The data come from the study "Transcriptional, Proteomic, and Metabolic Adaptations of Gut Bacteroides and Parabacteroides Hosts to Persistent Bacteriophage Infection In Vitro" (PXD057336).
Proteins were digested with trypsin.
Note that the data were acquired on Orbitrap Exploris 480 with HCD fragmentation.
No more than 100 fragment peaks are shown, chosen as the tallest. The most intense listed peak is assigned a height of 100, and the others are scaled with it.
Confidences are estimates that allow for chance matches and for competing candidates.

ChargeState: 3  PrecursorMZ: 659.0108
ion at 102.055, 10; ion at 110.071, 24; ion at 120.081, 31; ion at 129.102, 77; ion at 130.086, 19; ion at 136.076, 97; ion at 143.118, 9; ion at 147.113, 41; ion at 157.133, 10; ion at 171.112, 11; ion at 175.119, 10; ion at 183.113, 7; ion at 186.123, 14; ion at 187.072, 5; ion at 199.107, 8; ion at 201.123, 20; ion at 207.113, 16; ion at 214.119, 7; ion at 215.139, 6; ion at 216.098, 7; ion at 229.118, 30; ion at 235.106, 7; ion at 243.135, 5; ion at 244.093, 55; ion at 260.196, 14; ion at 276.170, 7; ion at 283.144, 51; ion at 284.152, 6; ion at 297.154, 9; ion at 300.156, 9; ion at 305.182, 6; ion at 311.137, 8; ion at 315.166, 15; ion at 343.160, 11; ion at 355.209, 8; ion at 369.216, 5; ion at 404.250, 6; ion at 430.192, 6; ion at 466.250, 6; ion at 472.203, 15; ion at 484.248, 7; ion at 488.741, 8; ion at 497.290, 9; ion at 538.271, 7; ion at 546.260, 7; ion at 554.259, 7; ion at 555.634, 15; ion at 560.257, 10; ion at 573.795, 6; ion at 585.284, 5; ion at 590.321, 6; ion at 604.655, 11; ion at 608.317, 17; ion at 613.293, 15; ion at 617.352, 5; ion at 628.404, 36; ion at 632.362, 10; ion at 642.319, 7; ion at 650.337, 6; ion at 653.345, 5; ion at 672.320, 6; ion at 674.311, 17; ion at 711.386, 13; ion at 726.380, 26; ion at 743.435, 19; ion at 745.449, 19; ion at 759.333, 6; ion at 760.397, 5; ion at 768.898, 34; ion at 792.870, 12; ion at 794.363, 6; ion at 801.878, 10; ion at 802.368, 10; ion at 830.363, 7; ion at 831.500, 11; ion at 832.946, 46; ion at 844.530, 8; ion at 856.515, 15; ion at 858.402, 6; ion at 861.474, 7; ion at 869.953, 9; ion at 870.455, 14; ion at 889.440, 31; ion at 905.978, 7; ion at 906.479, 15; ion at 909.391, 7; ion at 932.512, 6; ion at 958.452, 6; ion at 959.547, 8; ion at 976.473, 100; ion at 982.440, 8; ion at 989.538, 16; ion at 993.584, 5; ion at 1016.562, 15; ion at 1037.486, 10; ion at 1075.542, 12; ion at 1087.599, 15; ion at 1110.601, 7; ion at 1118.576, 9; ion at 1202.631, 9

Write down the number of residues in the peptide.
It has 17 residues.

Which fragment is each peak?
147.113	y1
260.196	y2
628.404	y6
743.435	y7
856.515	y8
993.584	y9
497.290	y9^2+
590.321	y11^2+
711.386	y13^2+
768.898	y14^2+
832.946	y15^2+
555.634	y15^3+
906.479	y16^2+
604.655	y16^3+
311.137	b2
554.259	b4
982.440	b8
560.257	b9^2+
674.311	b11^2+
801.878	b14^2+
129.102	y1-H2O
130.086	y1-NH3
792.870	b14-H2O^2+
283.144	a2
369.216	int(PASL)
102.055	E immonium
110.071	H immonium
120.081	F immonium
136.076	Y immonium

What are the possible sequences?
- YFKDIEADHLDPASLLK, probability 99%
Probable second peptide in the scan: LDAGDVIEVVGTK/2 at m/z 658.36, with b2 229.118, b3 300.156, y3 305.182, y4 404.250, b5 472.203, y6 632.362, y7 745.449, y10 1016.562, y11 1087.599, y12 1202.631